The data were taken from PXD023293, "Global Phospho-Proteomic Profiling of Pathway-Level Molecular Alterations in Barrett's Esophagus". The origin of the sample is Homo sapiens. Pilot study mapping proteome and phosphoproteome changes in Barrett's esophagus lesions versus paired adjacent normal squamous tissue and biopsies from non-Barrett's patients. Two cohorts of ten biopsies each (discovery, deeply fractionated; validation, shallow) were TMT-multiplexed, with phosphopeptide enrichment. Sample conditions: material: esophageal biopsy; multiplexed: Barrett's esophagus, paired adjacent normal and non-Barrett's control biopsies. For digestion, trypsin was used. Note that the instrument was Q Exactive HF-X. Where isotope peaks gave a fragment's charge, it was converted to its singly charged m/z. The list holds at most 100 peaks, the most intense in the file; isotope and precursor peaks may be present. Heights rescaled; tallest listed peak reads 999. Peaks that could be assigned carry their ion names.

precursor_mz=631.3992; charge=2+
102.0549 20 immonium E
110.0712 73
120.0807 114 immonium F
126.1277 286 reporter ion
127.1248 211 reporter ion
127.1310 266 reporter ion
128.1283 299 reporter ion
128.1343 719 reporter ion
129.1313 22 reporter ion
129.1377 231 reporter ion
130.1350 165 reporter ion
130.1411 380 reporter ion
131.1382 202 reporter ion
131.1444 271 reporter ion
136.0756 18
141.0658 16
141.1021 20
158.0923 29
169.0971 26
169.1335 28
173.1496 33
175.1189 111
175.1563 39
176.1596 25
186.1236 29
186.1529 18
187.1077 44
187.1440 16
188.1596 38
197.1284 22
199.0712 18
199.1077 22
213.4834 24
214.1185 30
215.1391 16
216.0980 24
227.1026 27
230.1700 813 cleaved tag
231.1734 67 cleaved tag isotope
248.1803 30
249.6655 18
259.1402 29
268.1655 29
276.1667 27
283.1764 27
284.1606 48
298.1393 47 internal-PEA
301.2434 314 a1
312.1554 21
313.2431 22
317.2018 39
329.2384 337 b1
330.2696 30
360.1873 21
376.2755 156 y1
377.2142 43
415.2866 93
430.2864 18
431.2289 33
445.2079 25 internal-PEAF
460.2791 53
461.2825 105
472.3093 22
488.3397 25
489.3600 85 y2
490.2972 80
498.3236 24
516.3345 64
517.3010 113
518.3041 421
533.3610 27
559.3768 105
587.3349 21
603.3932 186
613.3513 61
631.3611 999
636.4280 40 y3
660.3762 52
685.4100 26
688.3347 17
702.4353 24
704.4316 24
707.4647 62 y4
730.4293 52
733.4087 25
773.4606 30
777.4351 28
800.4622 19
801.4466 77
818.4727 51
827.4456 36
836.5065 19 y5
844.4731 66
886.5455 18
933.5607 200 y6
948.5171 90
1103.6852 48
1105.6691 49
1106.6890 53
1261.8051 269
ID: (tmt)-VPEAFLK(tmt) (almost certain)
Mods: a TMT 6/10/11-plex tag on the N-terminus and a TMT 6/10/11-plex tag on K7
Formula: C55[13C]8H102N10[15N]2O14
Precursor error: -0.7 ppm
Explained intensity: 54%
Cleavages seen: 6 of 6
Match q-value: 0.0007
Source protein: NAD(P)H oxidoreductase RTN4IP1, mitochondrial (RTN4IP1, Q8WWV3)
Protein's organism: Homo sapiens
Precursor neutral mass: 1260.784 Da
Residues whose order the peaks leave open: none